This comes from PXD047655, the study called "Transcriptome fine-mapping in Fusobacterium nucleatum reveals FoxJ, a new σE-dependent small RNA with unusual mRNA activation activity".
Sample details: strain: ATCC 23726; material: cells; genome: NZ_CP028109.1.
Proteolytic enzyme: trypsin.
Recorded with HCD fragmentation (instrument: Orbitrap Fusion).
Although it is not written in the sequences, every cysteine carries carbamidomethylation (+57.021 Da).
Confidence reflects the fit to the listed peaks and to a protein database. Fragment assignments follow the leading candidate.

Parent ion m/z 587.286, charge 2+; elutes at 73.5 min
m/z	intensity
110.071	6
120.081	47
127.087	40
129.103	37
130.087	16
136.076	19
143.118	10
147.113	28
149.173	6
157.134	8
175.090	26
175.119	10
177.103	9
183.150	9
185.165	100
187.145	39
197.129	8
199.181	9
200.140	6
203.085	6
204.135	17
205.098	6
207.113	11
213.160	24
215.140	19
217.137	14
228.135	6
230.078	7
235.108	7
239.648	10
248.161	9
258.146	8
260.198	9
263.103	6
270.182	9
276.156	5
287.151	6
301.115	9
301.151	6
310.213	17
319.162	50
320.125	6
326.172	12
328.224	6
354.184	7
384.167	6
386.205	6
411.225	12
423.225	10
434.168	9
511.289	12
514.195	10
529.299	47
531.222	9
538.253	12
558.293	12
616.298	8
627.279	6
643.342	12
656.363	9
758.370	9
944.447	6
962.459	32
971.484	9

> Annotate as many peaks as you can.
120.08 [imm F], 129.10 [y1-H2O], 130.09 [y1-NH3], 136.08 [imm Y], 147.11 [y1], 175.09 [a2], 203.09 [b2], 248.16 [y2], 411.23 [y3], 558.29 [y4], 971.48 [y8]

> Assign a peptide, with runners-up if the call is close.
AMGENIFYTK
Estimated probability: 99%
Probably mixed in: IVGFDNPIDGK/2 at m/z 587.81, with 204.14 [y2], 213.16 [b2], 270.18 [b3], 319.16 [y3], 529.30 [y5], 643.34 [y6], 758.37 [y7], 962.46 [y9]